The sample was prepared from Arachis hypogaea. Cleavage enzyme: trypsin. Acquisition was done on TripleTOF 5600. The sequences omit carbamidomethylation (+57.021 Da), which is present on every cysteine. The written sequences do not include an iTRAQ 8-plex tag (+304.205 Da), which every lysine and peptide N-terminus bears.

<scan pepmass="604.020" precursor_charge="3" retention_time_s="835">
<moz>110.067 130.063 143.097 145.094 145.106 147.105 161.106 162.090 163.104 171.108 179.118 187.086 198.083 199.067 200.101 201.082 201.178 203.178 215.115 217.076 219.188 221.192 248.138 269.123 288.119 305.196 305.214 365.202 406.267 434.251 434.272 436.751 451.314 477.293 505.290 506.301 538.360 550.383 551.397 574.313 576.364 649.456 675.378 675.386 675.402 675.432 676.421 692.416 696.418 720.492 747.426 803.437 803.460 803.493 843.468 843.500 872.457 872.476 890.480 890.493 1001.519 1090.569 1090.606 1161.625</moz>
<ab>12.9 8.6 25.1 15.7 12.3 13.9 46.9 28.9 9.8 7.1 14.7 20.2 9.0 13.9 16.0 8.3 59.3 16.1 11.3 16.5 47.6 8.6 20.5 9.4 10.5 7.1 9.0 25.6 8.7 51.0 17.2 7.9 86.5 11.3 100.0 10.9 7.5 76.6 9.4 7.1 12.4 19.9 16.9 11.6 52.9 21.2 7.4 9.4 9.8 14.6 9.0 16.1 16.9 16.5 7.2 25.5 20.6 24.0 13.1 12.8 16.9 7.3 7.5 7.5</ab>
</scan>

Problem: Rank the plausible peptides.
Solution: EAVAQSEAAVVK
How sure: firm
Lower-ranked matches: nothing close

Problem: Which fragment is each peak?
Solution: 288.119 (internal-SEA), 305.214 (intact tag), 406.267 (a(1)), 434.251 (b(1)), 451.314 (y(1)), 477.293 (a(2)), 505.290 (b(2)), 550.383 (y(2)), 576.364 (a(3)), 649.456 (y(3)), 675.402 (b(4)), 720.492 (y(4)), 803.460 (b(5)), 872.476 (b(6)-18), 890.493 (b(6)), 1001.519 (b(7)-18), 1090.569 (b(8)), 1161.625 (b(9))

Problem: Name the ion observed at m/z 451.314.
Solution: The ion y(1) accounts for m/z 451.314: the last residue (K), charge 1+.

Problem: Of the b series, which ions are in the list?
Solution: b1, b2, b4, b5, b6, b8 and b9.